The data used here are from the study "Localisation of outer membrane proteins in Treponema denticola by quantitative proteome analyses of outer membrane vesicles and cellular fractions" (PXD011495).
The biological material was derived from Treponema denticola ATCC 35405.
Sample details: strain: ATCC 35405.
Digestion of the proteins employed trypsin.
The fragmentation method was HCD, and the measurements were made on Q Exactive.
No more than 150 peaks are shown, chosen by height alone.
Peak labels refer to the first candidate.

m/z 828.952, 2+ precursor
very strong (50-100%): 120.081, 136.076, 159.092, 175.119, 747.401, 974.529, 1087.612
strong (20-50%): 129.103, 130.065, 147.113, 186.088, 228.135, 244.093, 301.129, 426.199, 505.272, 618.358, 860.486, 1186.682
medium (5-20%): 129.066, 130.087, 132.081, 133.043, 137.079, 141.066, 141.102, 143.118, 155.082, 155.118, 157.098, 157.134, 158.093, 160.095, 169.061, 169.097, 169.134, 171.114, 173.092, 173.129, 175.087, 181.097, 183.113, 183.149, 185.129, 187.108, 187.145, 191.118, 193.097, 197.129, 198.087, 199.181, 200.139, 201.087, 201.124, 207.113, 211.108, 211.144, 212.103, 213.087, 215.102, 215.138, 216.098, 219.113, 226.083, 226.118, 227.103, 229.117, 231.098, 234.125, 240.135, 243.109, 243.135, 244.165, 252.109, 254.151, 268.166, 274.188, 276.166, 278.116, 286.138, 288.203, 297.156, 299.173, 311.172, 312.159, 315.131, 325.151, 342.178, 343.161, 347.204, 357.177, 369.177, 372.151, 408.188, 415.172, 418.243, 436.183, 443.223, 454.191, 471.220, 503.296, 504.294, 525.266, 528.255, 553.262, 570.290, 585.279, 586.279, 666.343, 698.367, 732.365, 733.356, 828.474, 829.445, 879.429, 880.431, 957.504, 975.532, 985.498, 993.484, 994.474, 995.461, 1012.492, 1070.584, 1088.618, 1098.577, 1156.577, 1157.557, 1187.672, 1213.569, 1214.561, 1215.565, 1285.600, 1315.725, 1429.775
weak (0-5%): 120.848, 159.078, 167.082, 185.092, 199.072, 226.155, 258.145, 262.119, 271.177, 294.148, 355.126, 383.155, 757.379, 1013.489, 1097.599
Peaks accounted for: y1+ +R (175.119); y2+ +T (276.166); y3+ +A (347.204); y4+ +A (418.243); y5+ +S (505.272); y6+ +I (618.358); y7+ +E (747.401); y8+ +I (860.486); y9+ +N (974.529); y10+ +L (1087.612); y11+ +V (1186.682); y12+ +E (1315.725); y13+ +N (1429.775); b2+ +VG (157.098); b3+ +A (228.135); b4+ +N (342.178); b5+ +E (471.220); b6+ +V (570.290); y1-NH3+ (158.093); y9-NH3+ (957.504); y10-NH3+ (1070.584); b4-NH3+ (325.151); b5-NH3+ (454.191); b6-NH3+ (553.262); b7-NH3+ (666.343); a2+ (129.103); a3+ (200.139); a5+ (443.223); int. GAN (243.109); int. ANE (315.131); int. NEV (343.161); int. NIE (357.177); int. GANE (372.151); y9+ M+1 (975.532); y10+ M+1 (1088.618)
Putative IDs:
#1 VGANEVLNIEISAATR [0.99]
Formula: C70H121N21O25 | Calculated monoisotopic mass: 1655.8842 Da | Bonds covered: 14 of 15 | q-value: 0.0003 | From protein: TrkA domain protein (TDE_0313, Q73QY0) | Position in protein: 114-129 | Protein's organism: Treponema denticola | Observed mass: 1655.889 Da